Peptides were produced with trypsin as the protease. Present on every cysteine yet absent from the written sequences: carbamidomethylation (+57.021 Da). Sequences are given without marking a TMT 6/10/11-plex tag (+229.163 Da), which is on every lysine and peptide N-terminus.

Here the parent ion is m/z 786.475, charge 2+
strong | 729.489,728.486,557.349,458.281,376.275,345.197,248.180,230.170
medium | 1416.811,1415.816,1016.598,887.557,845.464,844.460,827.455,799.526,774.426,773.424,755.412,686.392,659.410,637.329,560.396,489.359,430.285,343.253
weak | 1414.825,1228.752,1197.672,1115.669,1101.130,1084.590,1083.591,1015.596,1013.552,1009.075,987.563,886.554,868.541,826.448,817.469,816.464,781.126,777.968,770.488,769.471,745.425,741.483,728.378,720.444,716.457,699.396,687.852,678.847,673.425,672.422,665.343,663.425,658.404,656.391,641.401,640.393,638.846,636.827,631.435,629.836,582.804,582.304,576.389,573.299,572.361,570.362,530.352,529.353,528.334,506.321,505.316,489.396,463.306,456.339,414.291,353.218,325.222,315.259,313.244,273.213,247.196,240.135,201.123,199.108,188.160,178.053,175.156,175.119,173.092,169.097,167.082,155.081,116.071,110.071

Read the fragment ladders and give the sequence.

Charge 2+ and m/z 786.475 put the neutral mass of the precursor at 1570.935 Da.

Here is the y series, read from the C-terminus and starting from water plus a proton (19.018):
y1 376.275: +357.257 = K(+229.16)
y2 489.359: +113.084 = L/I
y3 560.396: +71.037 = A
y4 631.435: +71.039 = A
y5 728.486: +97.051 = P
y6 799.526: +71.040 = A
y7 886.554: +87.028 = S
y8 1015.596: +129.042 = E
Gap from the last y ion to MH+: 556.35 = a gap (residues unknown)

Reading the b ions from the N-terminus, with a proton (1.007) as the start:
b1 345.197: +344.190 = D with the terminal +229.16
b2 458.281: +113.084 = L/I
b3 557.349: +99.068 = V
b4 686.392: +129.043 = E
b5 773.424: +87.032 = S
b6 844.460: +71.036 = A
b? 1083.591: +239.131 = a gap (residues unknown)
Remaining mass between the last b ion and MH+ - H2O: 470.34 = maybe K(+229.16) + L/I; order not shown

This spectrum was matched to DLVESAPAALK, which has a computed mass of 1570.934 Da. The ladders do not distinguish L from I.

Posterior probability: 0.99
Interpreted peaks: whole tag = 230.170; y1 = 376.275; b1 = 345.197; y5 = 728.486; b2 = 458.281; b3 = 557.349; b4 = 686.392; b5 = 773.424; y2 = 489.359; b6 isotope = 845.464; b6 = 844.460; a2 = 430.285; y3 = 560.396; b5-H2O = 755.412; y6 = 799.526; b6-H2O = 826.448; int(APA) = 240.135; y7 = 886.554; a3 = 529.353; a5 = 745.425; y4 = 631.435; y8 = 1015.596; p-NH3 2+ = 777.968; int(AP) = 169.097; a6 = 816.464; y7-H2O = 868.541; b9 = 1083.591; int(PAAL) = 353.218